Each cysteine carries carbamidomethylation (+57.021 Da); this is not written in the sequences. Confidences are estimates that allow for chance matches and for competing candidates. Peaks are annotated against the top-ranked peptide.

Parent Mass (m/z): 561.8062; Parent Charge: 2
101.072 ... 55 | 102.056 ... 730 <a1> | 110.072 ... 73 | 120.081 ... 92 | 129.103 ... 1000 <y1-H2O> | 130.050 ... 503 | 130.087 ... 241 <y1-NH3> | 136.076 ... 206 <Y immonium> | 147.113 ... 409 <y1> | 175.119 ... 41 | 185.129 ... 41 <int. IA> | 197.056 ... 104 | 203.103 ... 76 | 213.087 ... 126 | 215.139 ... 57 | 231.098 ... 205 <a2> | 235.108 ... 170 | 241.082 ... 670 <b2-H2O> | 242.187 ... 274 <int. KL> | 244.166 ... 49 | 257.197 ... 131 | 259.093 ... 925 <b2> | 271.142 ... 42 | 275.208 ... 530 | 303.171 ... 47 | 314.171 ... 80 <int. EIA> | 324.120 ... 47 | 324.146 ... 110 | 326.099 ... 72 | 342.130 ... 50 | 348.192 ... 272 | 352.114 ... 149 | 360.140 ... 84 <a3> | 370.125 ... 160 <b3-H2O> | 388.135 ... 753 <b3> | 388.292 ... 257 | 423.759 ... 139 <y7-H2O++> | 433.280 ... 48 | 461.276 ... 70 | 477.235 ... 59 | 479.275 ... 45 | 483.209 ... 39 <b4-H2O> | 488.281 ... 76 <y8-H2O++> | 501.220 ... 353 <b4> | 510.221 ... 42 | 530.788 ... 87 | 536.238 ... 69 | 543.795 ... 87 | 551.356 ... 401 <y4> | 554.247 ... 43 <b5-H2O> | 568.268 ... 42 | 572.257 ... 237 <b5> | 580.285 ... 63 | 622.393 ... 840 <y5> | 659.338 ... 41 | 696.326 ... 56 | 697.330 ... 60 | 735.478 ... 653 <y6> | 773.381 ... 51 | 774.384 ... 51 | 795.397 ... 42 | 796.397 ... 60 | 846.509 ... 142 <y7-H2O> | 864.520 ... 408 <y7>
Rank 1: EEEIAKLYK (secure, 99%)
Mass error: +0.9 ppm; Backbone bonds with an ion: 5 of 8; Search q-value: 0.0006; From protein: Kinesin-1 heavy chain (KIF5B, P33176); Organism: Homo sapiens; Precursor neutral mass: 1121.598 Da; Termini: one end was not made by the enzyme; Residues the ladder does not order: K6-Y8

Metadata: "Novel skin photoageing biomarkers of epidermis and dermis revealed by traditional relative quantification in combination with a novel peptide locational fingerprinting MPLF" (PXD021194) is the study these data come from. Source organism: Homo sapiens. Experimental condition: material: skin epidermis. The enzyme used for digestion was trypsin. Setup: Q Exactive, HCD.